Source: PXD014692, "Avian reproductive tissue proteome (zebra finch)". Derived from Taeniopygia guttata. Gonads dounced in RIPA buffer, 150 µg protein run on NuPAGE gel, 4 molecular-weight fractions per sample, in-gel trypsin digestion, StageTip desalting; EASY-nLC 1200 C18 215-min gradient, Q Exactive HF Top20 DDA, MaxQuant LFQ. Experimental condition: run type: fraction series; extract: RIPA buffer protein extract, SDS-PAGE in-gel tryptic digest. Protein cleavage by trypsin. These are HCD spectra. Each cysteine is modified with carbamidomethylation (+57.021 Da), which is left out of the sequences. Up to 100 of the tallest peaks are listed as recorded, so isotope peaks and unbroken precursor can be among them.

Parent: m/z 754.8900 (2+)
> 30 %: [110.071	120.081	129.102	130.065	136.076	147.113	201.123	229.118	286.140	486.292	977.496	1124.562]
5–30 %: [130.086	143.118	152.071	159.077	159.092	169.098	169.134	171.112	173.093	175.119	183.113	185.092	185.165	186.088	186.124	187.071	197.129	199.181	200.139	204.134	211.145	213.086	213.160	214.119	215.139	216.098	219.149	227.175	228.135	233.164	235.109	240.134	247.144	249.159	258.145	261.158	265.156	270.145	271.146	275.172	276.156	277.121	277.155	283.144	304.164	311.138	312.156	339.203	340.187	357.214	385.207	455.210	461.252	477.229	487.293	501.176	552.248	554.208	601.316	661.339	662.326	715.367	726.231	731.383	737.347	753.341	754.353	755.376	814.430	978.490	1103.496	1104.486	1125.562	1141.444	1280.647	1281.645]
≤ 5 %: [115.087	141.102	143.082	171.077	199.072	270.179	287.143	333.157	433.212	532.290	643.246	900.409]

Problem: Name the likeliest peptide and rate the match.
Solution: VEGVFYVNDPLEK (high)

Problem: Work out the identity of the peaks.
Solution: 147.113 is y1, 276.156 is y2, 486.292 is y4, 601.316 is y5, 715.367 is y6, 814.430 is y7, 977.496 is y8, 1124.562 is y9, 1280.647 is y11, 229.118 is b2, 286.140 is b3, 385.207 is b4, 129.102 is y1-18, 130.086 is y1-17, 1103.496 is b10-17, 201.123 is a2, 258.145 is a3, 357.214 is a4, 159.077 is int. EG-28, 185.092 is int. DP-28, 186.124 is int. VN-28, 187.071 is int. EG, 211.145 is int. PL, 213.086 is int. DP, 214.119 is int. VN, 219.149 is int. VF-28, 247.144 is int. VF, 283.144 is int. FY-28, 304.164 is int. GVF, 311.138 is int. FY, 340.187 is int. PLE, 455.210 is int. DPLE, 120.081 is Imm-F, 136.076 is Imm-Y, 287.143 is b3 isotope, 487.293 is y4 isotope, 1125.562 is y9 isotope, 1281.645 is y11 isotope

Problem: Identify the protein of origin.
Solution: RNA-splicing ligase RtcB homolog (RTCB, H0ZL18), residues 32 to 44.

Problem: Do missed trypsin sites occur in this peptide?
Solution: No, none.

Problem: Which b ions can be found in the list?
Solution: b2, b3 and b4.

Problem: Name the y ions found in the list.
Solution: y1, y2, y4, y5, y6, y7, y8, y9 and y11.